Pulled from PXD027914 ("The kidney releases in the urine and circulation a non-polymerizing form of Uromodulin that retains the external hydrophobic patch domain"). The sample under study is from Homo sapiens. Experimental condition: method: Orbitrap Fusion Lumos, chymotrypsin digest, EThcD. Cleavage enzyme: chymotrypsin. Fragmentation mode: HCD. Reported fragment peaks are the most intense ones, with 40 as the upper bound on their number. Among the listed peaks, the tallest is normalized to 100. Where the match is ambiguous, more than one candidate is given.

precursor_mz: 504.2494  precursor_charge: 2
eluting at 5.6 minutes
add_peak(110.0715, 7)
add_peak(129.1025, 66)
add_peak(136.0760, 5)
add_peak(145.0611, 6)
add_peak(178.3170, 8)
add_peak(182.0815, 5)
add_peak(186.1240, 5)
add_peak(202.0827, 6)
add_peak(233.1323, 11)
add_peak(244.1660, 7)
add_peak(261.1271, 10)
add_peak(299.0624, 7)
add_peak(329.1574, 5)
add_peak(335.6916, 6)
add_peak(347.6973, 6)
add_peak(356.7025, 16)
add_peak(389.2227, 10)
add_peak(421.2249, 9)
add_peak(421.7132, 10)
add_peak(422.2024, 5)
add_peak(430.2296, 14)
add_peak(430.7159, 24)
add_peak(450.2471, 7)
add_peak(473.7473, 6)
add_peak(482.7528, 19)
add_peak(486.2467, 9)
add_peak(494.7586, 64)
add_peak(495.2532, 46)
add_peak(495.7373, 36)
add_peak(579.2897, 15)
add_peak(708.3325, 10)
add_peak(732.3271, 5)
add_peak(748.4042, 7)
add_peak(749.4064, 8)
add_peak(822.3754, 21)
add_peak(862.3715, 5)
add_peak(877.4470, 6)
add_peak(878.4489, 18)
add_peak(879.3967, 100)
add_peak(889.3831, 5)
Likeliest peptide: KGNEERQF 98%
Monoisotopic mass: 1006.4832 Da
Mass error: +1.0 ppm
Protein match: Protocadherin Fat 4 (FAT4, Q6V0I7)
Location: 1251-1258
Protein's organism: Homo sapiens
Neutral mass: 1006.484 Da
Peak annotations: [(186.1240, "b2"), (421.7132, "b7^2+"), (450.2471, "y3"), (495.7373, "parent-NH3^2+"), (579.2897, "y4"), (708.3325, "y5"), (822.3754, "y6"), (862.3715, "y7-NH3"), (879.3967, "y7")]